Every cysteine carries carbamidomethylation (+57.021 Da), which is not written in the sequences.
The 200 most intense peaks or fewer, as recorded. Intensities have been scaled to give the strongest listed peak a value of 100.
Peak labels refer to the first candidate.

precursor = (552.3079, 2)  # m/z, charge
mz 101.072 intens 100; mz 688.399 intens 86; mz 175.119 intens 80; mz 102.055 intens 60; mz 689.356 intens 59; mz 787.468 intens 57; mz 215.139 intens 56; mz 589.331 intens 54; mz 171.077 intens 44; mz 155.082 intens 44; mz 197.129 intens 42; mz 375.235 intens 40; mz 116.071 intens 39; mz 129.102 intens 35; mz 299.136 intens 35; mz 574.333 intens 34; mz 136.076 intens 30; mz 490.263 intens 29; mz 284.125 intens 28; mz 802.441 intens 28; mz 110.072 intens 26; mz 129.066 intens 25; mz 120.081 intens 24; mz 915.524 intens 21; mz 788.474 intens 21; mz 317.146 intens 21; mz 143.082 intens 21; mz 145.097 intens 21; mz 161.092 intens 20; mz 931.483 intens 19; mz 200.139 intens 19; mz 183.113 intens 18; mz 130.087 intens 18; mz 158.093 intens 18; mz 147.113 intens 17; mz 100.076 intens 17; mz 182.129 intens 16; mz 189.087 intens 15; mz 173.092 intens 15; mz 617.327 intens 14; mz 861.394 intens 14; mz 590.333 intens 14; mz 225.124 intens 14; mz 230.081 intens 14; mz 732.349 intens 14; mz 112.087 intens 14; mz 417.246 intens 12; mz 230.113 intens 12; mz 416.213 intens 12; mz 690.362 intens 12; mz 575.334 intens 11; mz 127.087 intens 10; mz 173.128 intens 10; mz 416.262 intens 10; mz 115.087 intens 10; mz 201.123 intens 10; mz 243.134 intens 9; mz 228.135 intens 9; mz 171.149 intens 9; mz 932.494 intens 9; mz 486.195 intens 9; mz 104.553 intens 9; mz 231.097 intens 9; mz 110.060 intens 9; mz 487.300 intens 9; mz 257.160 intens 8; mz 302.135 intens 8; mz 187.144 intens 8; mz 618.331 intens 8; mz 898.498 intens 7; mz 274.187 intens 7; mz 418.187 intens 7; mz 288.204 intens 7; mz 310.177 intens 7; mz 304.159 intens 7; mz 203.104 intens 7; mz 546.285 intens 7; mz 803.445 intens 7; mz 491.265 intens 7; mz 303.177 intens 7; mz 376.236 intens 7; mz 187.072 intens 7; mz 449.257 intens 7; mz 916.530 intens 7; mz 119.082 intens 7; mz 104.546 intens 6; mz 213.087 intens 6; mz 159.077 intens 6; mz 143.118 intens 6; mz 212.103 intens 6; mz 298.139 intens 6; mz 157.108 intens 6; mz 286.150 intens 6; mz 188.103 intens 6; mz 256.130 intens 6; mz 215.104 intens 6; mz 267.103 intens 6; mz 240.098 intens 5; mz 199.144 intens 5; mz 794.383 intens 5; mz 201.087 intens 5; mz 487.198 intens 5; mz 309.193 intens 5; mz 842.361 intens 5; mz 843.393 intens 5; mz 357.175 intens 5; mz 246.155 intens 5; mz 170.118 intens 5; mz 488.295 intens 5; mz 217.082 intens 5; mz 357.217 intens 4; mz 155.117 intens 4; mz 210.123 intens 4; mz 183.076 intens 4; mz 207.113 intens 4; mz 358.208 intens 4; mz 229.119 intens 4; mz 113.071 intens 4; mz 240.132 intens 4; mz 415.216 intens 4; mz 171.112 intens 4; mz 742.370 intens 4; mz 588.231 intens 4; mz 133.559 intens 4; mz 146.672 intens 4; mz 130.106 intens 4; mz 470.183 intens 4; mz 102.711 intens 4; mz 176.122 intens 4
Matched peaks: 175.119: y1 +R | 274.187: y2 +V | 375.235: y3 +T | 490.263: y4 +D | 589.331: y5 +V | 688.399: y6 +V | 787.468: y7 +V | 915.524: y8 +Q | 189.087: b2 +ST | 317.146: b3 +Q | 416.213: b4 +V | 157.108: y1-H2O | 158.093: y1-NH3 | 257.160: y2-NH3 | 358.208: y3-NH3 | 898.498: y8-NH3 | 449.257: y8-H2O++ | 171.077: b2-H2O | 299.136: b3-H2O | 161.092: a2 | 415.216: int(VVDT) | 101.072: Imm-Q | 112.087: Imm-R-NH3 | 176.122: y1 13C | 376.236: y3 13C | 491.265: y4 13C | 590.333: y5 13C | 788.474: y7 13C | 916.530: y8 13C
Peptide call: STQVVVDTVR
Certainty: 99%
Modified residues: none | Monoisotopic mass: 1102.5982 Da | Mass error: +2.7 ppm | Intensity explained: 37% | Backbone bonds with an ion: 8 of 9 | Source protein: Riboflavin synthase (ribE, A0A0H3LJ17) | Protein's organism: Bordetella bronchiseptica | Stretches of unproven order: S1-T2

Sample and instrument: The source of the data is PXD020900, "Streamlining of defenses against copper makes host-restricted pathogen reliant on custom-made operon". Derived from Bordetella bronchiseptica. The sample: material: cells; medium: Stainer-Scholte medium. The proteins underwent trypsin digestion. Acquisition instrument: Q Exactive.